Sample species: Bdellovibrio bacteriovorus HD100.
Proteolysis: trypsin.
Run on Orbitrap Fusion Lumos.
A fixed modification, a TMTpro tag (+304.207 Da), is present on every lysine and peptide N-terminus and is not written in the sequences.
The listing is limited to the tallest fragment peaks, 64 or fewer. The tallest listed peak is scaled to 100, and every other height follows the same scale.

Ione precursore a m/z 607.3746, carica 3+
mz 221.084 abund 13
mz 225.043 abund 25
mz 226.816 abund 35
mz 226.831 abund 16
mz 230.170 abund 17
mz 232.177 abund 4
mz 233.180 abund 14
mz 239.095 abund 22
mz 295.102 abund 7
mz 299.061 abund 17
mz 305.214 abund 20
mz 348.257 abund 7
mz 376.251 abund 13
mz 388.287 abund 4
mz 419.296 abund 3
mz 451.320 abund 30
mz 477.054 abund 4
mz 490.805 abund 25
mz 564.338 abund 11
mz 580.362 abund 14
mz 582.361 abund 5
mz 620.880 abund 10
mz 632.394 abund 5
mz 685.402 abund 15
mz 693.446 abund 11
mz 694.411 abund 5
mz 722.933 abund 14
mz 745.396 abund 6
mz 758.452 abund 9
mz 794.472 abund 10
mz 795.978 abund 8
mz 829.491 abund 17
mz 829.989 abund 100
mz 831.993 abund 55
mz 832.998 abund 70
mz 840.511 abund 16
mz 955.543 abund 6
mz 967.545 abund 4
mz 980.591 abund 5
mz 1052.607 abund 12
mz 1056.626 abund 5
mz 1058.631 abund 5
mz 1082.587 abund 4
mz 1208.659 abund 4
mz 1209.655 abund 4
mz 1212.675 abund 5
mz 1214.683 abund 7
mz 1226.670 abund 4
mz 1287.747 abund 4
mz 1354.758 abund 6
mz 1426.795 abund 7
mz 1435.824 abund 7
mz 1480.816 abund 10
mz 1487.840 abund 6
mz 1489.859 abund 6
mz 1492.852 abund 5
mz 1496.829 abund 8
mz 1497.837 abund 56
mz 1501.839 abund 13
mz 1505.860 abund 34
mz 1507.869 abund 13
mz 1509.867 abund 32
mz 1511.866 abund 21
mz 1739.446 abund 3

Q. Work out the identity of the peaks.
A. {"451.32": "y1", "580.36": "y2", "693.45": "y3", "840.51": "y4", "955.54": "y5", "722.93": "y7^2", "376.25": "b1", "490.81": "b4^2", "564.34": "b5^2", "620.88": "b6^2", "685.40": "b7^2", "348.26": "a1", "305.21": "intact tag"}

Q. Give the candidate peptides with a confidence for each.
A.
#1 AGKDFLEK, high, 99%

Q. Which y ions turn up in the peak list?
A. y1, y2, y3, y4, y5 and y7.